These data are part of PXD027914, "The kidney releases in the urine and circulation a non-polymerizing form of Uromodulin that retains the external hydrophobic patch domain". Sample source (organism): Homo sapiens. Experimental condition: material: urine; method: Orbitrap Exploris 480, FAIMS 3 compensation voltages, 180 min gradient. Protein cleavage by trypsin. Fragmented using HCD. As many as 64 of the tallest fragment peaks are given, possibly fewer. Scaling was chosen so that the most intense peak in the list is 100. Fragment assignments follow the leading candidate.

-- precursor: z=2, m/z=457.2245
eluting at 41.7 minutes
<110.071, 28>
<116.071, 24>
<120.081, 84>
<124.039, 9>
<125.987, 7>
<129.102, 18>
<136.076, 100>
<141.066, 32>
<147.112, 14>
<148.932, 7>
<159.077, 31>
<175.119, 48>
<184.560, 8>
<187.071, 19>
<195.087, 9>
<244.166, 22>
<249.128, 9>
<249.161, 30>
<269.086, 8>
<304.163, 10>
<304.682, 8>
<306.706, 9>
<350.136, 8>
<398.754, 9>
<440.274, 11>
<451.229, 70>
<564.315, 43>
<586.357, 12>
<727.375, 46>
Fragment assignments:
175.119	y1+
304.163	y2+
451.229	y3+
564.315	y4+
727.375	y5+
187.071	b2+
350.136	b3+
159.077	a2+
120.081	imm(F)
136.076	imm(Y)
Interpretation: GEYIFER (prob. 50%); alternatively GEYLFER (prob. 50%)